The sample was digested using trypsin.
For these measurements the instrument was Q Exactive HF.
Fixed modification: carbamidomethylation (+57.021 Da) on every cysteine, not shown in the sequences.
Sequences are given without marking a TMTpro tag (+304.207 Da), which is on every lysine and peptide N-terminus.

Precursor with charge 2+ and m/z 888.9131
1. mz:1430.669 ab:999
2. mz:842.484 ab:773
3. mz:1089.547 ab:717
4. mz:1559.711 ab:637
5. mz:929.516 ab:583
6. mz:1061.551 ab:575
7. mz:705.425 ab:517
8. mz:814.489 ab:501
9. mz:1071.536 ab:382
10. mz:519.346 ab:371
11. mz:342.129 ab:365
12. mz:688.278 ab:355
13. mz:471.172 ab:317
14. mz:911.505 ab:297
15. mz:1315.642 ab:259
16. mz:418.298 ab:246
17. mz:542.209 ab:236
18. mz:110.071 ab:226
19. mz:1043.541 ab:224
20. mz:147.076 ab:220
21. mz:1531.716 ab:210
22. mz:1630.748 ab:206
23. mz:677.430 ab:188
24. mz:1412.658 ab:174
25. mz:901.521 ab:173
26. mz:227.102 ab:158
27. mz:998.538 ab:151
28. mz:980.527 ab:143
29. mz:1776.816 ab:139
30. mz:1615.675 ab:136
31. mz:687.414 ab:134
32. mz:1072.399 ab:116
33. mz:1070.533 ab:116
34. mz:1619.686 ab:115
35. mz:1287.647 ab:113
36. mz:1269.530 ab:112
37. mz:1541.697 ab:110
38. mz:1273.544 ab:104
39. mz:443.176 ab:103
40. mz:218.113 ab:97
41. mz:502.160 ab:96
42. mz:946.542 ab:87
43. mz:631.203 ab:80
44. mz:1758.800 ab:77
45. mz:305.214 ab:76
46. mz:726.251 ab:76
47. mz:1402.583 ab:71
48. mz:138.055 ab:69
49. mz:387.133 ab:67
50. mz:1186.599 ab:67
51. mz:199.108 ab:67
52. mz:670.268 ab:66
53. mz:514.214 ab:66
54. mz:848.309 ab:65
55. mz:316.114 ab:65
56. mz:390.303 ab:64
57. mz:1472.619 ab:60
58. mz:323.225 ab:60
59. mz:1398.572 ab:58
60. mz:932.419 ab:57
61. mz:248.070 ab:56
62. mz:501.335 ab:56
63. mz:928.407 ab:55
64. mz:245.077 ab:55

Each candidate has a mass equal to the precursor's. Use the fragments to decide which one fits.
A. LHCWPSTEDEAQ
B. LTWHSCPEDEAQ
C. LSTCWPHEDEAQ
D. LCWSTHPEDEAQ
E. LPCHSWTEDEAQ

It is B, LTWHSCPEDEAQ. Ion types: b and y; matched: 9 for A, 16 for B, 8 for C, 10 for D and 8 for E.

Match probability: 99%
What each peak is:
imm(H) 110.071
y1 147.076
internal PE-CO 199.108
y2 218.113
internal PE 227.102
internal ED 245.077
internal SC 248.070
cleaved tag 305.214
internal DEA 316.114
internal PED 342.129
internal CPE 387.133
a1 390.303
b1 418.298
internal PEDE 471.172
b2-H2O 501.335
internal CPED 502.160
b2 519.346
internal PEDEA 542.209
y6-H2O 670.268
a3 677.430
b3-H2O 687.414
y6 688.278
b3 705.425
a4 814.489
b4 842.484
y7 848.309
a5 901.521
b5-H2O 911.505
b5 929.516
a6 1061.551
b6-H2O 1071.536
y9 1072.399
b6 1089.547
b7 1186.599
a8 1287.647
b8 1315.642
b9-H2O 1412.658
b9 1430.669
a10 1531.716
b10-H2O 1541.697
b10 1559.711
b11 1630.748
precursor 1776.816